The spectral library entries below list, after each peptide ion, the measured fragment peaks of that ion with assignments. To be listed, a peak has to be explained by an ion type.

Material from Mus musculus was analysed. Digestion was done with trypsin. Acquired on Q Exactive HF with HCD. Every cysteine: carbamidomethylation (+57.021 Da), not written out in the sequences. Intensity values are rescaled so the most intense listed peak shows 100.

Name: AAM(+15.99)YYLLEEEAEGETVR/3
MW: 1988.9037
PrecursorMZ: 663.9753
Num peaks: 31
102.055 74 imm(E)
136.075 22 imm(Y)
173.092 11 internal EA-CO
173.128 32 internal TV-CO
175.119 58 y1
201.086 19 internal EA
201.123 19 internal TV
213.086 14 internal ET-H2O
215.138 13 internal LE-CO
231.097 20 internal ET
241.081 34 internal EE-H2O
243.133 17 internal LE
259.091 30 internal EE
274.187 12 y2
290.116 25 b3
311.105 11 internal M(+15.99)Y
375.235 29 y3
453.178 12 b4
474.168 10 internal M(+15.99)YY
504.277 12 y4
561.298 100 y5
588.247 12 a5
616.239 18 b5
672.330 13 y6-H2O
690.340 54 y6
729.326 24 b6
761.377 63 y7
872.406 11 y8-H2O
890.418 30 y8
1019.461 20 y9
1148.504 13 y10
Assignment confidence: high, 99%